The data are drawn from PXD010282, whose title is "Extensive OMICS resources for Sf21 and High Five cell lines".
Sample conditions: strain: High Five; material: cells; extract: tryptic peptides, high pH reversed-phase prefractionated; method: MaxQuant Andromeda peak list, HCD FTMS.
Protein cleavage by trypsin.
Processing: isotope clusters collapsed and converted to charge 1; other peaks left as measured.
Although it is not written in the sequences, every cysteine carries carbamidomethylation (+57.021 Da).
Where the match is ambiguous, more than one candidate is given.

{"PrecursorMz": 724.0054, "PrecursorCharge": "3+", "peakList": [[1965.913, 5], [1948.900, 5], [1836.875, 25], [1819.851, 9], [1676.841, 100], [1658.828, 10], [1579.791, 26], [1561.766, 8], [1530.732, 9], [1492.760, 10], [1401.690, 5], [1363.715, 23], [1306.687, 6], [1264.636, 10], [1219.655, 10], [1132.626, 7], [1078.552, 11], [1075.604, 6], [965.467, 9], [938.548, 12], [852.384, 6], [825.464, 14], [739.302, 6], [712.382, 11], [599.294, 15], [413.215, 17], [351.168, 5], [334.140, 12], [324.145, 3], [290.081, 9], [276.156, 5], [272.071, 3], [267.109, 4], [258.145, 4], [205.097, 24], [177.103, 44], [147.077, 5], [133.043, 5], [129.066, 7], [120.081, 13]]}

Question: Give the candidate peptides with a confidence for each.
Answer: GFECPSEGSSGHLLLWHEK (firm, 99%)

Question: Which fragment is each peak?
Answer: {"F immonium": 120.081, "C(cam) immonium": 133.043, "a2": 177.103, "b2": 205.097, "y2-H2O": 258.145, "int(HE)": 267.109, "int(EC-H2O)": 272.071, "y2": 276.156, "int(EC)": 290.081, "int(WH)": 324.145, "b3": 334.140, "y3": 413.215, "y4": 599.294, "y5": 712.382, "y6": 825.464, "y7": 938.548, "y8": 1075.604, "y9": 1132.626, "y10": 1219.655, "y11": 1306.687, "y12": 1363.715, "y13": 1492.760, "y14-H2O": 1561.766, "y14": 1579.791, "y15-H2O": 1658.828, "y15": 1676.841, "y16-NH3": 1819.851, "y16": 1836.875, "y17-NH3": 1948.900, "y17": 1965.913}

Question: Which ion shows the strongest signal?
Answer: m/z 1676.841: y15, the last 15 residues (PSEGSSGHLLLWHEK), charge 1+.

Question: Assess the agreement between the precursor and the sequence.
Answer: Since the calculated m/z is 724.0056, the error works out to -0.3 ppm.

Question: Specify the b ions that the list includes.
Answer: b2 and b3.